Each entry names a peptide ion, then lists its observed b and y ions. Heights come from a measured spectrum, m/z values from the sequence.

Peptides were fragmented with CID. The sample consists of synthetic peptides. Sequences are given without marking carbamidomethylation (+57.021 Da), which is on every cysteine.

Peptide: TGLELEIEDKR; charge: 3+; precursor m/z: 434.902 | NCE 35
152.111 28 y2^2
159.076 99 b2
175.119 21 y1
209.624 15 y3^2
272.160 62 b3
274.145 4 y4^2
303.214 146 y2
330.687 157 y5^2
395.209 43 y6^2
401.203 56 b4
418.241 24 y3
451.751 166 y7^2
516.272 696 y8^2
547.283 26 y4
564.793 5 b10^2
572.814 999 y9^2
601.325 663 y10^2
643.330 33 b6
660.367 18 y5
756.414 5 b7
789.410 6 y6
885.456 4 b8
902.494 3 y7
1000.483 18 b9
1031.537 1 y8

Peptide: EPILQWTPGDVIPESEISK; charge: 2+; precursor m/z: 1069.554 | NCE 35
340.187 2 b3
347.229 9 y3
453.271 15 b4
476.271 9 y4
501.279 2 y9^2
563.304 163 y5
581.329 26 b5
587.304 1 y11^2
635.830 7 y12^2
686.354 11 y13^2
692.346 7 y6
767.409 67 b6
779.393 6 y14^2
789.399 748 y7
843.423 9 y15^2
868.456 133 b7
902.483 103 y8
956.507 1 y17^2
965.509 2 b8
1001.551 64 y9
1022.531 3 b9
1116.578 23 y10
1137.557 25 b10
1173.600 52 y11
1236.626 26 b11
1270.652 999 y12
1349.710 165 b12
1371.700 370 y13
1446.763 1 b13
1557.780 212 y14
1575.805 8 b14
1662.837 3 b15
1685.838 34 y15
1791.880 6 b16
1798.922 18 y16
1904.964 9 b17
1912.006 2 y17
1991.996 3 b18

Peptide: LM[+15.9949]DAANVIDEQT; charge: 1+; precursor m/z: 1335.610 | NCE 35
376.154 5 b3
447.191 6 b4
492.194 8 y4
518.228 39 b5
605.278 44 y5
632.271 53 b6
704.346 48 y6
731.339 318 b7
818.389 129 y7
844.423 553 b8
889.426 86 y8
959.450 336 b9
960.463 58 y9
1075.490 82 y10
1088.493 606 b10
1216.551 999 b11
1222.526 24 y11

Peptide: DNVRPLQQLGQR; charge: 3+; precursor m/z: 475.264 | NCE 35
152.092 2 y2^2
175.119 40 y1
180.603 2 y3^2
230.077 264 b2
237.145 31 y4^2
243.127 7 b4^2
291.653 2 b5^2
301.174 137 y5^2
303.178 41 y2
329.146 138 b3
348.195 42 b6^2
360.199 999 y3
365.204 52 y6^2
412.225 770 b7^2
470.272 3 y8^2
473.283 1 y4
476.254 1 b8^2
485.247 101 b4
532.796 609 b9^2
548.323 605 y9^2
561.307 50 b10^2
582.299 28 b5
597.857 502 y10^2
601.342 503 y5
625.336 21 b11^2
654.878 6 y11^2
695.383 67 b6
729.400 42 y6
823.442 75 b7
842.484 5 y7
939.537 4 y8
951.501 56 b8
1064.585 1 b9

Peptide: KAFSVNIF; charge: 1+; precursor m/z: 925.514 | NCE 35
279.170 1 y2
347.208 25 b3
393.213 8 y3
434.240 19 b4
492.282 4 y4
533.308 230 b5
579.314 11 y5
647.351 102 b6
726.382 38 y6
760.435 999 b7
797.419 14 y7

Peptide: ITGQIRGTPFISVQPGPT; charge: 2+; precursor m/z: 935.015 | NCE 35
272.160 1 b3
274.140 9 y3
371.193 489 y4
400.219 3 b4
499.251 94 y5
513.303 6 b5
536.301 2 b10^2
592.843 4 b11^2
598.320 6 y6
636.359 4 b12^2
669.404 36 b6
685.352 98 y7
726.426 10 b7
735.409 6 y14^2
749.922 39 b14^2
798.436 59 y8
798.449 59 b15^2
799.438 20 y15^2
826.960 39 b16^2
827.473 357 b8
875.486 38 b17^2
878.473 3 y17^2
924.526 3 b9
945.504 2 y9
1042.557 235 y10
1071.595 66 b10
1143.604 7 y11
1184.679 430 b11
1200.626 25 y12
1271.711 52 b12
1356.727 19 y13
1370.779 269 b13
1469.811 6 y14
1498.838 999 b14
1652.912 27 b16
1654.891 3 y16
1749.965 1 b17
1755.939 1 y17

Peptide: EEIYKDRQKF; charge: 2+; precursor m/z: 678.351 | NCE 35
259.092 84 b2
294.181 25 y2
332.171 1 b5^2
347.188 1 y5^2
372.177 54 b3
411.235 24 y6^2
422.240 14 y3
467.735 7 b7^2
492.767 88 y7^2
531.764 69 b8^2
535.240 17 b4
549.309 313 y8^2
578.341 370 y4
595.812 999 b9^2
613.830 107 y9^2
663.335 10 b5
693.368 200 y5
778.362 136 b6
821.463 181 y6
934.463 41 b7
984.526 185 y7
1062.521 47 b8
1097.610 29 y8
1190.616 3 b9
1226.653 1 y9

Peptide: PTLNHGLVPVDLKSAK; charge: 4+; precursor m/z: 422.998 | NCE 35
145.097 1 y4^3
147.113 30 y1
153.095 2 y3^2
199.108 39 b2
217.142 15 y4^2
218.150 4 y2
221.134 2 y6^3
254.157 1 y7^3
273.684 999 y5^2
282.150 75 b5^2
286.508 37 y8^3
305.182 123 y3
310.661 77 b6^2
312.192 275 b3
319.531 7 y9^3
331.198 26 y6^2
357.225 8 y10^3
367.203 53 b7^2
376.233 9 y11^3
380.732 12 y7^2
416.737 148 b8^2
426.235 10 b4
429.258 163 y8^2
433.277 61 y4
462.270 9 b13^3
465.264 35 b9^2
478.792 77 y9^2
497.628 156 y14^3
514.798 44 b10^2
514.959 44 b15^3
531.310 279 y15^3
535.334 70 y10^2
546.361 31 y5
563.845 124 y11^2
572.311 257 b11^2
628.854 12 b12^2
632.375 13 y12^2
661.388 70 y6
689.396 8 y13^2
733.399 39 b7
736.417 11 b14^2
760.456 11 y7
832.468 228 b8
857.509 54 y8
929.520 2 b9
956.578 1 y9
1028.589 2 b10
1143.616 2 b11

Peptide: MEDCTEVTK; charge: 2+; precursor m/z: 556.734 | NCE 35
248.160 62 y2
261.090 202 b2
289.163 1 y5^2
347.229 57 y3
369.179 3 y6^2
376.117 63 b3
426.692 15 y7^2
476.271 50 y4
491.213 24 y8^2
536.148 28 b4
577.319 80 y5
637.196 9 b5
737.350 127 y6
766.238 31 b6
852.377 999 y7
865.307 52 b7
966.354 34 b8
981.419 224 y8

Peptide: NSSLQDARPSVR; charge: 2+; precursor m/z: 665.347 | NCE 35
202.082 31 b2
274.187 27 y2
289.114 29 b3
343.209 816 y6^2
361.219 11 y3
400.722 36 y7^2
402.198 48 b4
436.715 8 b8^2
458.272 706 y4
464.752 22 y8^2
485.241 26 b9^2
521.294 45 y9^2
530.257 77 b5
564.810 125 y10^2
578.291 36 b11^2
608.326 98 y11^2
614.373 44 y5
645.284 386 b6
685.410 999 y6
716.321 11 b7
800.437 60 y7
872.422 371 b8
928.496 22 y8
969.475 4 b9
1041.580 7 y9
1056.507 17 b10
1128.612 80 y10
1155.575 291 b11

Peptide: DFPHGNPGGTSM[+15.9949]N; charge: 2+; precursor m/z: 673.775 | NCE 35
263.103 41 b2
280.096 68 y2
360.155 23 b3
367.128 85 y3
383.169 15 b7^2
440.191 35 b9^2
468.176 68 y4
494.201 52 y10^2
497.214 55 b4
525.197 108 y5
534.231 116 b11^2
542.727 341 y11^2
554.236 60 b5
582.219 77 y6
607.748 999 b12^2
616.262 674 y12^2
668.279 85 b6
679.272 66 y7
765.331 93 b7
793.315 33 y8
822.353 121 b8
850.336 63 y9
879.374 132 b9
980.422 138 b10
987.395 36 y10
1067.454 82 b11
1084.448 74 y11
1214.490 53 b12
1231.516 9 y12